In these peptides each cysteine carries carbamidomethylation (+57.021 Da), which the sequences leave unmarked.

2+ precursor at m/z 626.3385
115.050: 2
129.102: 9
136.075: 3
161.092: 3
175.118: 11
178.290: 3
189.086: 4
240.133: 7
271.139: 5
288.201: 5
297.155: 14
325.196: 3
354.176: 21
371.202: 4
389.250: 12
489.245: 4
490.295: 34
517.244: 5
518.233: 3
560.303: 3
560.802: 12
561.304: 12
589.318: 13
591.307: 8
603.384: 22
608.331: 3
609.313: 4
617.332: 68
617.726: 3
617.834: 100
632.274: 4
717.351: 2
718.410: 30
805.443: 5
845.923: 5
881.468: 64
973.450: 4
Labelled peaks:
y1: 175.118
y2: 288.201
y3: 389.250
y4: 490.295
y5: 603.384
y6: 718.410
y7: 881.468
b2: 371.202
b2-NH3: 354.176
b3-NH3: 517.244
precursor-H2O(2+): 617.332
immonium Y: 136.075
precursor-H2O(2+) iso1: 617.834
Possible peptides:
1. QK(+114.04)YDITTLR	0.99
Modifications: a diglycine remnant of ubiquitin on K2
Formula: C54H90N16O18
Theoretical neutral mass: 1250.6619 Da
Error: +0.4 ppm
Matched intensity: 74%
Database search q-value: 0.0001
Protein match: Troponin T, fast skeletal muscle (Tnnt3, Q9QZ47)
Organism: Mus musculus
Observed mass: 1250.662 Da
Stretches of unproven order: Q1-K2

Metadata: In terms of species, the sample is from Mus musculus. The sample: material: tibialis anterior muscle (pooled); extract: diGly (K-ε-GG) ubiquitin remnant peptide enrichment. Digestion protease: trypsin. Precursors were fragmented using HCD; instrument: Orbitrap Fusion Lumos.